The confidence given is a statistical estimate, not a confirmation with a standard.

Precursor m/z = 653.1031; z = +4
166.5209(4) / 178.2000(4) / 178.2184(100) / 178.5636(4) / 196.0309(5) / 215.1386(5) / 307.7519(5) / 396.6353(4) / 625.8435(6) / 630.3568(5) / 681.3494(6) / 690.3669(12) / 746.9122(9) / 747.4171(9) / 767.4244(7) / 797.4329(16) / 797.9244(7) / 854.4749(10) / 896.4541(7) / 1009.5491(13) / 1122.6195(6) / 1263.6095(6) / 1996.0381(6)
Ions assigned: {"630.3568": "y5", "767.4244": "y6 +H", "896.4541": "y7 +E", "1009.5491": "y8 +L", "1122.6195": "y9 +I", "625.8435": "y10++ +Q", "690.3669": "y11++ +E", "746.9122": "y12++ +L", "797.4329": "y13++ +T", "681.3494": "y11-H2O++", "747.4171": "y12++ isotope"}
Candidate sequences:
1. SSSSK[GG]LAQLTLEQILEHLDNLR (high)
Mods: a diglycine remnant of ubiquitin on K5
Share of listed intensity explained: 38%
Backbone bonds with an ion: 9 of 21
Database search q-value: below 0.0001
Protein's organism: Homo sapiens
Measured neutral mass: 2608.383 Da
Order taken from the database: S1-L9, L18-R22

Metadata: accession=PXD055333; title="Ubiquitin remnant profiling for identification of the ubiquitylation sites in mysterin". Sample origin: Homo sapiens. The sample: strain: HEK293T; material: cells; genotype: mysterin RING finger mutant (H4014N) overexpression; extract: K-ε-GG ubiquitin remnant peptide enrichment. The peptides come from proteins digested with trypsin. The mass spectrometer used was Orbitrap Fusion Lumos, with HCD as the fragmentation method.